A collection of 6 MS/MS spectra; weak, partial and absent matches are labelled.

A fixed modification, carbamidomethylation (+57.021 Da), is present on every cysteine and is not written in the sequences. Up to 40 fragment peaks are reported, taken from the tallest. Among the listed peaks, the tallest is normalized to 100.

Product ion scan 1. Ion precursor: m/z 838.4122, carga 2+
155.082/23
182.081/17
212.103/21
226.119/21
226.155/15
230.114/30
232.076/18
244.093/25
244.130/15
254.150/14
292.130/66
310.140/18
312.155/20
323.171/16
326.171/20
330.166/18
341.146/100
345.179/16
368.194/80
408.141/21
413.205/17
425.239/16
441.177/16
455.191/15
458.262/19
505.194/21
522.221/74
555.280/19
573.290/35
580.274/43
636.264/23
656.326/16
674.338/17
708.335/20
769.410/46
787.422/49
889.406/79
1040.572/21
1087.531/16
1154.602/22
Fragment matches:
y1 182.081
y2 310.140
y4 522.221
y5 636.264
y8 889.406
b2 244.130
b3 345.179
b4 458.262
b5 573.290
b6 674.338
b7 787.422
b10 1040.572
b11 1154.602
y2-18 292.130
y3-17 408.141
y4-17 505.194
b2-18 226.119
b5-18 555.280
b6-18 656.326
b7-18 769.410
int. PG 155.082
int. NP 212.103
int. DQ 244.093
int. PGV 254.150
int. TLD-18 312.155
int. TLD 330.166
int. PDQ 341.146
int. PGVN 368.194
int. NPDQ 455.191
int. PGVNPD 580.274
Proposed peptide: DKTLDTLPGVNPDQY (99%)
Mods: none
Intensity explained: 84%
Bond coverage: 10 of 14

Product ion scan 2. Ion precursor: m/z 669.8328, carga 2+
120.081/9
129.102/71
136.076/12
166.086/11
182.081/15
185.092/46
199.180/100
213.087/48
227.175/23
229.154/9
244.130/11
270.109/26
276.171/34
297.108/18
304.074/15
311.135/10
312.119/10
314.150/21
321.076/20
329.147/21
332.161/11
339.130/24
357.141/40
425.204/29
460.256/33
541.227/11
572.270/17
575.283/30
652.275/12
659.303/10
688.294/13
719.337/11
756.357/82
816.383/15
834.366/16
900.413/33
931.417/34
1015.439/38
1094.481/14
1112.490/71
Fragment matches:
y1 182.081
y2 297.108
y3 425.204
y4 572.270
y5 659.303
y6 756.357
y8 900.413
y9 1015.439
y10 1112.490
b2 227.175
y10-18 1094.481
a2 199.180
int. SP 185.092
int. PD 213.087
int. KD 244.130
int. PDG 270.109
int. FK 276.171
int. PSF-18 314.150
int. GSPS 329.147
int. PSF 332.161
int. PDGS 357.141
int. PSFK 460.256
int. PDGSPS 541.227
int. PSFKD 575.283
F immonium 120.081
Y immonium 136.076
Proposed peptide: LLPDGSPSFKDY (99%)
Mods: none
Intensity explained: 75%
Bond coverage: 9 of 11

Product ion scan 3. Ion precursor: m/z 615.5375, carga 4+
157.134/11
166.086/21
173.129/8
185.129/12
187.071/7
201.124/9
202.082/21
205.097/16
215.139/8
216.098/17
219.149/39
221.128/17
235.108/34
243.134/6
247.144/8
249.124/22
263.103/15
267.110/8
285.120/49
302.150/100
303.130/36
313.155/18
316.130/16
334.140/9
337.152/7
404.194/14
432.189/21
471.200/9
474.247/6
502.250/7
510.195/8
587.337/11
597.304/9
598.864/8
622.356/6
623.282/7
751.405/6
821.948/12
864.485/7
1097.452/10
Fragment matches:
y1 205.097
y2 334.140
y3 471.200
b2 247.144
y2-18 316.130
b6-18 623.282
a2 219.149
Proposed peptide: FVADAHDLNDTSGIM(ox)KSVAHEW (60%)

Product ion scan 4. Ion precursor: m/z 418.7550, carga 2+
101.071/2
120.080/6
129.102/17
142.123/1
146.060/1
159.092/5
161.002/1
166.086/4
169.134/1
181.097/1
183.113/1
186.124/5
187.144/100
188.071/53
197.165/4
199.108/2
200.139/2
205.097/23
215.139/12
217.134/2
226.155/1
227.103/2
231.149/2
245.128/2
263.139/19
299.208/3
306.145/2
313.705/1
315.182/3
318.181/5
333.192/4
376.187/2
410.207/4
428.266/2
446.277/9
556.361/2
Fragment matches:
y1 166.086
y2 263.139
y3 410.207
b3 299.208
y2-18 245.128
b5-18 556.361
F immonium 120.080
Proposed peptide: KIGKFPF (70%); or KFIGKPF (15%)

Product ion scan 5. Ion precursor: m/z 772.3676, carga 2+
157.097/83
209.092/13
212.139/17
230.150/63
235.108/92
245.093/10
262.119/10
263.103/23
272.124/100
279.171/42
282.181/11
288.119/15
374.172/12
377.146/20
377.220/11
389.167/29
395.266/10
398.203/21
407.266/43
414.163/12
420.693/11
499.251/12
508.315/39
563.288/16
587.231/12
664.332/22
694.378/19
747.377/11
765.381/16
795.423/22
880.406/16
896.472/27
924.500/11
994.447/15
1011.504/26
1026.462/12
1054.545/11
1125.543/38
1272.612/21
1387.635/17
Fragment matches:
y2 279.171
y3 407.266
y4 508.315
y6 694.378
y7 795.423
y8 896.472
y9 1011.504
y10 1125.543
y11 1272.612
y12 1387.635
b2 157.097
b3 272.124
int. TK-18 212.139
int. TK 230.150
int. DF-28 235.108
int. FN 262.119
int. DF 263.103
int. TGE 288.119
int. DFN 377.146
int. TKF 377.220
int. TTGE 389.167
Proposed peptide: GVDFNDTTGETKFL (99%)
Mods: none
Intensity explained: 75%
Bond coverage: 10 of 13

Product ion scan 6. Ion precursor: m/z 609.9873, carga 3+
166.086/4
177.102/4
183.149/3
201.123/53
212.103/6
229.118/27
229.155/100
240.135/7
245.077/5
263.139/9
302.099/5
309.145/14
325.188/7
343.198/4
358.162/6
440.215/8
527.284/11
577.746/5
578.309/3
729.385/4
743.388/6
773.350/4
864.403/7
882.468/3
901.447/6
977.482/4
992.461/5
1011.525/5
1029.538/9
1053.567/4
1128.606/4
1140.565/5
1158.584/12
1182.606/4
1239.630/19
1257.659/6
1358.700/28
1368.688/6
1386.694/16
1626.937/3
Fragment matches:
y2 229.155
y3 343.198
b2 229.118
b3 358.162
b9 1053.567
b9(2+) 527.284
b10 1182.606
b11 1239.630
b12 1386.694
b13(2+) 743.388
y3-18 325.188
b12-18 1368.688
a2 201.123
a12 1358.700
int. PN 212.103
int. DE 245.077
int. DEG 302.099
int. PNLD 440.215
Proposed peptide: DLEKKPNLDEGFVNPL (99%)
Mods: none
Intensity explained: 71%
Bond coverage: 8 of 15

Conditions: The sample material stems from Caenorhabditis elegans. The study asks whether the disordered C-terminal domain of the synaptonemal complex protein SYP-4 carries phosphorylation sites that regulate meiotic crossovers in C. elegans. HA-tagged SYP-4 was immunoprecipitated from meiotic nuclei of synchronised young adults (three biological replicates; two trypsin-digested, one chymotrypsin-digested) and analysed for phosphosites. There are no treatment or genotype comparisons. The sample was digested using chymotrypsin.